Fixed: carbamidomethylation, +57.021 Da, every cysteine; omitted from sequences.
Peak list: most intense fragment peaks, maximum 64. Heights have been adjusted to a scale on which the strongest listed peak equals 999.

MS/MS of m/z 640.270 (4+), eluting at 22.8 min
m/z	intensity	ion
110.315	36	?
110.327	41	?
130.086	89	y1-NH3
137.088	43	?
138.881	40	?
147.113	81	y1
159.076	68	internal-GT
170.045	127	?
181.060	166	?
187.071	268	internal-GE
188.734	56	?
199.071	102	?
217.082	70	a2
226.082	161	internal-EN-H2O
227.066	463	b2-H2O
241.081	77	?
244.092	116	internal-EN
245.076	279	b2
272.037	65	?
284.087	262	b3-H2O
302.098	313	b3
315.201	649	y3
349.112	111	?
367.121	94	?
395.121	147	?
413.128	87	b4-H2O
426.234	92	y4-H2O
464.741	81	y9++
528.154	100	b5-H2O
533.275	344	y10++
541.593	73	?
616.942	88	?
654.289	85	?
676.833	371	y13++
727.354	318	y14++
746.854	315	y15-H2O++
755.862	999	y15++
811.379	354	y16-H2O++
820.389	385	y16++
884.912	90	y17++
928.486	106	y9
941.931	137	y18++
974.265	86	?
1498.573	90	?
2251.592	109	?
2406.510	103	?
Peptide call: EDGEDENEEGTASEHGGQNKEPAK via the M+1 peak (high)
Modifications: none; Share of listed intensity explained: 79%; Backbone bonds with an ion: 12 of 23; Source protein: Fanconi anemia group I protein (FANCI, Q9NVI1); Protein positions: 1300-1323; Protein's organism: Homo sapiens; Measured neutral mass: 2557.051 Da (M+1 peak)

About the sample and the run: Species: Homo sapiens. Digestion: trypsin. Dissociation method: HCD.